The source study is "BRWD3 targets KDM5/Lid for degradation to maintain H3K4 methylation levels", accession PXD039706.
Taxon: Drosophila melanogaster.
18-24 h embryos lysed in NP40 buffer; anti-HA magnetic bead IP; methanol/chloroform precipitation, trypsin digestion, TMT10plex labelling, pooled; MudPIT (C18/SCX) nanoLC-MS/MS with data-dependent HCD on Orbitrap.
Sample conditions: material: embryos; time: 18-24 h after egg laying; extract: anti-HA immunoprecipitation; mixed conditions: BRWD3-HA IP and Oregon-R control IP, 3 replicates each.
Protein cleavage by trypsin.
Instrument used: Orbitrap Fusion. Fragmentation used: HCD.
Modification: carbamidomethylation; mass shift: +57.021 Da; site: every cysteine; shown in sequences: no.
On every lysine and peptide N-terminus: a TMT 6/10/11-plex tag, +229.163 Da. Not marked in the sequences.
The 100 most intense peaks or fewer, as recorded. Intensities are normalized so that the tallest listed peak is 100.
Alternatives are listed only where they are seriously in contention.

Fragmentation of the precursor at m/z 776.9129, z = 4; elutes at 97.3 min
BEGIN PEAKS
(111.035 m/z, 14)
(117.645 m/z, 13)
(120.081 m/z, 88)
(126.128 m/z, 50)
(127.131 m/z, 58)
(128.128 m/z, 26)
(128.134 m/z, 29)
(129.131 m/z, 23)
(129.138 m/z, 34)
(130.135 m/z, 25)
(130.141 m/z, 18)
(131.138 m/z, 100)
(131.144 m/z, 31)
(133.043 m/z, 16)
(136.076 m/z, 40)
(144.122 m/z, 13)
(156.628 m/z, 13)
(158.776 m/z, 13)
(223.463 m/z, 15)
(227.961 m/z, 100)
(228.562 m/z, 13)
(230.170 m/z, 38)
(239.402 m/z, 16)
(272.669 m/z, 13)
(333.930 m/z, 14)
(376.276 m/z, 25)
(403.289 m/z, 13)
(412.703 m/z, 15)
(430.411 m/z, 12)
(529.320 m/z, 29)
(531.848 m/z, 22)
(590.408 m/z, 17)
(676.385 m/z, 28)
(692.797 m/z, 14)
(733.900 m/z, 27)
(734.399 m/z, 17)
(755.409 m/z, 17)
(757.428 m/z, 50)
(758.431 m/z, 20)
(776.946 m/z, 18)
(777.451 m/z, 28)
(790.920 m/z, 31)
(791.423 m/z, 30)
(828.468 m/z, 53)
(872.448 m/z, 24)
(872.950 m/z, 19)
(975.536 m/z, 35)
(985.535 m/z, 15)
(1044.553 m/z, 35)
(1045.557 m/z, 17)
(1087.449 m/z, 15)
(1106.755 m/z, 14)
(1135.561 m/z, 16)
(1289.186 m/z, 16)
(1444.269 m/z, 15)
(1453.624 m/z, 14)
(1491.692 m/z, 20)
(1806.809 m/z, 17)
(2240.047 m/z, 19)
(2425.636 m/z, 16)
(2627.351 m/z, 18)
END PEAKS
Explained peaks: immonium F at 120.081, reporter at 126.128, reporter at 127.131, reporter at 128.128, reporter at 128.134, reporter at 129.131, reporter at 129.138, reporter at 130.135, reporter at 130.141, reporter at 131.138, reporter at 131.144, immonium C(cam) at 133.043, immonium Y at 136.076, tag ion at 230.170, y1 at 376.276, b3 at 529.320, y5++ at 531.848, y3 at 590.408, y8++ at 733.900, y8++ M+1 at 734.399, b5 at 757.428, b5 M+1 at 758.431, y9++ at 790.920, y9++ M+1 at 791.423, b6 at 828.468, y10++ at 872.448, y10++ M+1 at 872.950, b7 at 975.536, y12++ at 985.535, b8 at 1135.561
Proposed peptide: EGLLDAFCLLYNECDKDTLK
Estimated confidence: confident
Other candidates: none
Precursor mass error: +1.5 ppm
Backbone bonds with an ion: 11 of 19
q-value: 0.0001
Source protein: non-specific serine/threonine protein kinase (sti, M9PI41)
Protein positions: 64-83
Precursor neutral mass: 3103.622 Da
Order taken from the database: E1-L3, L4-D5, E13-D15, K16-D17, T18-L19